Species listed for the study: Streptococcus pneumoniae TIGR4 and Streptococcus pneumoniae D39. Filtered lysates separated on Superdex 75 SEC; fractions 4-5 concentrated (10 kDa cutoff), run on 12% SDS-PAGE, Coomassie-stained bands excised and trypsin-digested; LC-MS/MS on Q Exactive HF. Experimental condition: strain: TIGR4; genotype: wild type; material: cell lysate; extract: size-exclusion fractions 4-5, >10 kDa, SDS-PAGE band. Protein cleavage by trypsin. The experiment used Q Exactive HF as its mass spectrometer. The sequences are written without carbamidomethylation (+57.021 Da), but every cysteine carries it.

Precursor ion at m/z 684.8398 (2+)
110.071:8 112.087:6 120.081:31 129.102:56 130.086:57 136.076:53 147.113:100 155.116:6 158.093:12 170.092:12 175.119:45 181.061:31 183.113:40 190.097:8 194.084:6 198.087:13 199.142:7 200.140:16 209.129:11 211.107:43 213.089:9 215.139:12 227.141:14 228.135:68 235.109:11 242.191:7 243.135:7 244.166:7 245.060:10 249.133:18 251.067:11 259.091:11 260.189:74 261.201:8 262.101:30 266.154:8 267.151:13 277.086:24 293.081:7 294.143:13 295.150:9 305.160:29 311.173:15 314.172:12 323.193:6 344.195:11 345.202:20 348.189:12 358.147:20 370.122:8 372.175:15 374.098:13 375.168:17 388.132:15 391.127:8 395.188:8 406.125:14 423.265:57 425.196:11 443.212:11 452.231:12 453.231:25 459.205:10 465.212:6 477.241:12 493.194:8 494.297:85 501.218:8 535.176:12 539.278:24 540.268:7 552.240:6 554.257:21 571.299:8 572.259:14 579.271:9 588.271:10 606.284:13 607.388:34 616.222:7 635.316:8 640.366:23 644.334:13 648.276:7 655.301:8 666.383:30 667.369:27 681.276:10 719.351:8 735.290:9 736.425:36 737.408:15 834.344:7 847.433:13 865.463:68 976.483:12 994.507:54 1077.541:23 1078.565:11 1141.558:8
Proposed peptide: LNM[+15.9949]EEEIAYIK (0.99)
Precursor mass error: +0.6 ppm
Protein: Methionine--tRNA ligase (metG, P67580)
Protein positions: 520-530
Taxon: Streptococcus pneumoniae
Measured neutral mass: 1367.665 Da
Residues the ladder does not order: L1-N2, Y9-I10
Peak assignments: 147.113 (y1), 494.297 (y4), 228.135 (b2), 865.463 (y7), 423.265 (y3), 130.086 (y1-NH3), 129.102 (y1-H2O), 994.507 (y8), 136.076 (immonium Y), 211.107 (b2-NH3), 736.425 (y6), 607.388 (y5), 1077.541 (y9-CH4SO), 358.147 (b3-NH3), 375.168 (b3), 200.140 (a2), 372.175 (int(EEI)), 311.173 (b3-CH4SO), 406.125 (int(M[+15.9949]EE)), 976.483 (y8-H2O), 314.172 (int(EIA)), 443.212 (int(EEIA)), 391.127 (int(NM[+15.9949]E)), 1141.558 (y9), 501.218 (int(EEEI)), 616.222 (b5-NH3)